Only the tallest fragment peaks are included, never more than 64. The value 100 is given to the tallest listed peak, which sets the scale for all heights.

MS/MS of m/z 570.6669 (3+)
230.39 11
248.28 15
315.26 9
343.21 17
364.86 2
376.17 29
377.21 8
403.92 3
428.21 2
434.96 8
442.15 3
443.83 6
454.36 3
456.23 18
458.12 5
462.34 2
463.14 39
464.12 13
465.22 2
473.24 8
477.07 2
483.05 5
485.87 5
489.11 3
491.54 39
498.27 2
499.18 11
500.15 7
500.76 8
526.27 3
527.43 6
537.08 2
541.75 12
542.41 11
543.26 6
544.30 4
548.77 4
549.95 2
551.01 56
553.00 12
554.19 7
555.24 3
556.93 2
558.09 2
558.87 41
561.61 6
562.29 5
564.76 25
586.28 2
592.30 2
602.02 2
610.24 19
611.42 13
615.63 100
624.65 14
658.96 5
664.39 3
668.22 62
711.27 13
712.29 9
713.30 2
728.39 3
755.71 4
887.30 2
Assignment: [TMT6plex]-GAGELAGTLTFSK[TMT6plex] [high, 99%]
Modified residues: a TMT 6/10/11-plex tag on the N-terminus and a TMT 6/10/11-plex tag on K13
Elemental formula: C71[13C]8H130N16[15N]2O23
Explained intensity: 43%
Cleavages seen: 6 of 12
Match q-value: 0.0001
From protein: Zinc finger protein 385A (ZNF385A, Q96PM9)
Residues whose order the peaks leave open: G1-L5, G7-L9
Ion assignments:
- y1, 376.17
- y3, 610.24
- y4, 711.27
- y7(2+), 491.54
- y8(2+), 527.43
- b6, 728.39
- b10(2+), 551.01
- b11(2+), 624.65
- b12(2+), 668.22
- b10-18(2+), 541.75
- y2 or y6(2+), 463.14
- precursor-18(3+), 564.76
- y1 13C, 377.21

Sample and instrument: Taxon: Homo sapiens. Cell lysis, anti-V5 immunoprecipitation on Protein G beads, on-bead trypsin/LysC digestion, TMT11-plex labelling, high-pH reversed-phase fractionation into 4 fractions; EASY-nLC 1200 with Orbitrap Fusion Lumos, MS3 SPS. Digestion enzyme: trypsin. The measurements used Orbitrap Fusion Lumos as the mass spectrometer and CID for fragmentation. Low-resolution MS/MS; allow 0.5 m/z on fragment masses.